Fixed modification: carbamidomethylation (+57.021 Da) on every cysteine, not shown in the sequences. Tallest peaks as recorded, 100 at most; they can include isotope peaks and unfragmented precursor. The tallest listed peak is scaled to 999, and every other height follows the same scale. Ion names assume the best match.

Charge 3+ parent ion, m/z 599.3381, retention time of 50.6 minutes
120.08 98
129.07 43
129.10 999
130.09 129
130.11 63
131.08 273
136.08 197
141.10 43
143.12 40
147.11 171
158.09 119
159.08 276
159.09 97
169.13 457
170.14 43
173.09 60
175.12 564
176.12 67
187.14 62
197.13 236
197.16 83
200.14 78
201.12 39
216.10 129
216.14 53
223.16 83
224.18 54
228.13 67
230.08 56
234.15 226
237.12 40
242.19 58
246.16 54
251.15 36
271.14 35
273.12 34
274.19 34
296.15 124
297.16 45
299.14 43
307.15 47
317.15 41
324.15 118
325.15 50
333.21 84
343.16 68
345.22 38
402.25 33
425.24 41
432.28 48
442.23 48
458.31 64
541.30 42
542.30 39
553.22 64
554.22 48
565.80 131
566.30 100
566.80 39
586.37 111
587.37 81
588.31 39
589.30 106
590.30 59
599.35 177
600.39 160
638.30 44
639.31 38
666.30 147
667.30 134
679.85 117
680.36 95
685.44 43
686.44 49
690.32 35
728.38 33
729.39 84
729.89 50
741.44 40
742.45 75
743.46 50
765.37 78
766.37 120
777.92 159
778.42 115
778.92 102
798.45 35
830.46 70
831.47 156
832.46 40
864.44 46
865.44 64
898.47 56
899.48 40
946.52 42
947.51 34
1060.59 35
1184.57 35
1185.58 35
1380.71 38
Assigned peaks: 175.12 y1 +R, 589.30 y5, 565.80 y10++, 679.85 y12++ +LD, 729.39 y13++ +V, 777.92 y14++ +P, 242.19 b2 +KL, 158.09 y1-NH3, 273.12 y2-NH3, 728.38 y6-NH3, 898.47 y8-NH3, 224.18 b2-H2O, 176.12 y1 isotope, 566.30 y10++ isotope, 566.80 y10++ 2nd isotope, 590.30 y5 isotope, 680.36 y12++ isotope, 729.89 y13++ isotope, 778.42 y14++ isotope, 778.92 y14++ 2nd isotope
Assignment: KLPVLDSQGLRPTTDR
ID confidence: very likely
Modified residues: none | Matched intensity: 22% | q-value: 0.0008 | Species: Proteus mirabilis | Neutral mass: 1794.992 Da | Order not fixed by the main ion series: K1-L2, L5-D6, S7-R11, P12-D15

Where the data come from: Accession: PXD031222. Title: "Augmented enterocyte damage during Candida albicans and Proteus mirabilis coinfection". The study covers Candida albicans and Proteus mirabilis HI4320. Sample details: strain: HI4320; medium: KBM cell culture medium; treatment: none (unconditioned medium); time: 5 h. For digestion, trypsin was used. Acquired on Q Exactive HF.